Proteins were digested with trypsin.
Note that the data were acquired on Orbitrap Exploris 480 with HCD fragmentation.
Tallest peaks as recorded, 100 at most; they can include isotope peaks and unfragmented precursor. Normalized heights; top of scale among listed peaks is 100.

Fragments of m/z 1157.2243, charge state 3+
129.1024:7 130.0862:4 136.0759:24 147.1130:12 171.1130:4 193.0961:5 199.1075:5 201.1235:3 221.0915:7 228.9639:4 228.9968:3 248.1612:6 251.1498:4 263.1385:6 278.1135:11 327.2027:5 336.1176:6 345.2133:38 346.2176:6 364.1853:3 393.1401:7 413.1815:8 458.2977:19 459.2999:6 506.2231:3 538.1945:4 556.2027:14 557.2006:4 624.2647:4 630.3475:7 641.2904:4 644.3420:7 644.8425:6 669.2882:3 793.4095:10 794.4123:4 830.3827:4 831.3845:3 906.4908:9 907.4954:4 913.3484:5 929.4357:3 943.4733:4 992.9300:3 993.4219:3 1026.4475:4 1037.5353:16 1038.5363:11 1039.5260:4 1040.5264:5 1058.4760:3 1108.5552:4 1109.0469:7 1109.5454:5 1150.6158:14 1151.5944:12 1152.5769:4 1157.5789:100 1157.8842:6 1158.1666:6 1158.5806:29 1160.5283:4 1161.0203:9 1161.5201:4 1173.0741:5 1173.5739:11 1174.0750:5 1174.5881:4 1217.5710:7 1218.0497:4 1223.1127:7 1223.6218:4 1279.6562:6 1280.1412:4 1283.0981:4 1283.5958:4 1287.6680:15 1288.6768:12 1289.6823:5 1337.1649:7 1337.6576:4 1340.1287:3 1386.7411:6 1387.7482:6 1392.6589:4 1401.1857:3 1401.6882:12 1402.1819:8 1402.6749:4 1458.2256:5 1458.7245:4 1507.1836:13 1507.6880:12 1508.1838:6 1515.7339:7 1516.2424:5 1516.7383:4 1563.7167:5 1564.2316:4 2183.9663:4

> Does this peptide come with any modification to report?
No, there is none to report.

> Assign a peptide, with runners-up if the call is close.
YGGYDIEDLVEHTSFEEVVHLMLYGDLPTK
How sure: 0.98

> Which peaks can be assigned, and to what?
129.1024 y1-18, 130.0862 y1-17, 136.0759 imm. Y, 147.1130 y1, 171.1130 PT-28 internal, 193.0961 a2, 199.1075 PT internal, 221.0915 b2, 248.1612 y2, 251.1498 HL internal, 278.1135 b3, 327.2027 y3-18, 336.1176 GYD internal, 345.2133 y3, 346.2176 y3 isotope, 393.1401 GGYD internal, 458.2977 y4, 459.2999 y4 isotope, 538.1945 b5-18, 556.2027 b5, 557.2006 b5 isotope, 630.3475 y6, 641.2904 a6, 644.3420 y11^2, 644.8425 y11^2 isotope, 669.2882 b6, 793.4095 y7, 794.4123 y7 isotope, 906.4908 y8, 907.4954 y8 isotope, 913.3484 b8, 992.9300 b17^2, 1026.4475 b9, 1037.5353 y9, 1038.5363 y9 isotope, 1108.5552 y19^2, 1150.6158 y10, 1160.5283 b20^2, 1161.0203 b20^2 isotope, 1161.5201 b20^2 2nd isotope, 1173.0741 y20^2, 1173.5739 y20^2 isotope, 1174.0750 y20^2 2nd isotope, 1287.6680 y11, 1288.6768 y11 isotope, 1289.6823 y11 2nd isotope, 1386.7411 y12, 1387.7482 y12 isotope, 1392.6589 y24-17^2, 1401.1857 y24^2